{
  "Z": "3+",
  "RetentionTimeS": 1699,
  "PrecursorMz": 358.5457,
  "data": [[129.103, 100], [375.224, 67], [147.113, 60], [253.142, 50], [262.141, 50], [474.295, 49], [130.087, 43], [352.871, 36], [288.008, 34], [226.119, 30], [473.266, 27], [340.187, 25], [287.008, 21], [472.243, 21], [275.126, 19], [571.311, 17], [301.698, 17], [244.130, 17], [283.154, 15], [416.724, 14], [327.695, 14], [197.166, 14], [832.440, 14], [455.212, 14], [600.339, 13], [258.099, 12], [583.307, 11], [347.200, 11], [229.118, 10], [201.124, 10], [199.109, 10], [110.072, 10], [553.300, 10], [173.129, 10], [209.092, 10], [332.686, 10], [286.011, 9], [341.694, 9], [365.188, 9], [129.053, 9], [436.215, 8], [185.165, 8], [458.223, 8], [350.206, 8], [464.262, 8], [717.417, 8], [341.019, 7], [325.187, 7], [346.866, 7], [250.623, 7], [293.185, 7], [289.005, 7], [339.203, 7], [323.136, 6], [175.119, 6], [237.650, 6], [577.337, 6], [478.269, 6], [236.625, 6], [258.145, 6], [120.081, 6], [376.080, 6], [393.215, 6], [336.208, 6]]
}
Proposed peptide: KLDDKVLDK, probability 99%
Modifications: none | Formula: C47H84N12O16 | Calculated monoisotopic mass: 1072.6128 Da | Mass error: +2.3 ppm | Share of listed intensity explained: 61% | Cleavages seen: 8 of 8 | Neutral mass: 1072.615 Da | Order taken from the database: none
Ions assigned:
- y1-H2O, 129.103
- y3, 375.224
- y1, 147.113
- y2, 262.141
- y4, 474.295
- y1-NH3, 130.087
- p-NH3^3, 352.871
- y8^2, 473.266
- b3-NH3, 340.187
- b4, 472.243
- y5^2, 301.698
- y2-H2O, 244.130
- y7^2, 416.724
- y7, 832.440
- b4-NH3, 455.212
- b5, 600.339
- b5-NH3, 583.307
- internal LD, 229.118
- internal LD-CO, 201.124
- b6-NH3^2, 341.694
- internal DDKV, 458.223
- b6^2, 350.206
- b8^2, 464.262
- y6, 717.417
- y5-NH3^2, 293.185
- b3-H2O, 339.203
- y4^2, 237.650
- b4^2, 236.625

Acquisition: Sample organism: Homo sapiens. Digest: trypsin. These are HCD spectra.